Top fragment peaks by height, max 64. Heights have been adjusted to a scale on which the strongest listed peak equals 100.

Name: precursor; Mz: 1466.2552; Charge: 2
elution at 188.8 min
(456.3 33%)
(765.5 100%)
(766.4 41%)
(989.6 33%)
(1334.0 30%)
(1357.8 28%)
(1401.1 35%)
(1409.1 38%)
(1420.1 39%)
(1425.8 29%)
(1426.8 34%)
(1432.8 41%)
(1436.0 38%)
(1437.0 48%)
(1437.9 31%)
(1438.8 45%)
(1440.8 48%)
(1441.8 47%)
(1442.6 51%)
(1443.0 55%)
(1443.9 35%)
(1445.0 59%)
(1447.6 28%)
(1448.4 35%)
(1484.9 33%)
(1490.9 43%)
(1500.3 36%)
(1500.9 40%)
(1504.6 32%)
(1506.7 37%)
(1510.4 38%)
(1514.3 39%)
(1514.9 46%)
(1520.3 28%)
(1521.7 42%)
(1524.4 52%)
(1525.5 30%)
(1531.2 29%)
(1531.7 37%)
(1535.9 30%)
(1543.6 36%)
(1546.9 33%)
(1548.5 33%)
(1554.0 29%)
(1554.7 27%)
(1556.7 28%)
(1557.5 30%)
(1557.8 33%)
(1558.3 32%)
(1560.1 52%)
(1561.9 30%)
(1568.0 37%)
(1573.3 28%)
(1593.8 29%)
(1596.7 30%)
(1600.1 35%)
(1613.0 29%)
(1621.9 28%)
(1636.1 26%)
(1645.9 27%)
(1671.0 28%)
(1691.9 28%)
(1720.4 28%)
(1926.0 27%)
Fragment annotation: {"456.3": "y4", "765.5": "y7", "766.4": "y7 13C", "989.6": "b6", "1357.8": "b9-18", "1441.8": "y13", "1442.6": "y13 13C", "1490.9": "b10", "1556.7": "y14", "1557.5": "y14 13C", "1926.0": "y17-17"}
Likeliest peptide: (itraq8)-EVDVLESWLDFTGELEPPDPLAR
Conf.: tentative, 60%

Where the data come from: The sample is from Mus musculus. Protease: trypsin. MS instrument: Orbitrap Fusion | fragmentation: CID. Fragment m/z values are accurate only to about 0.5.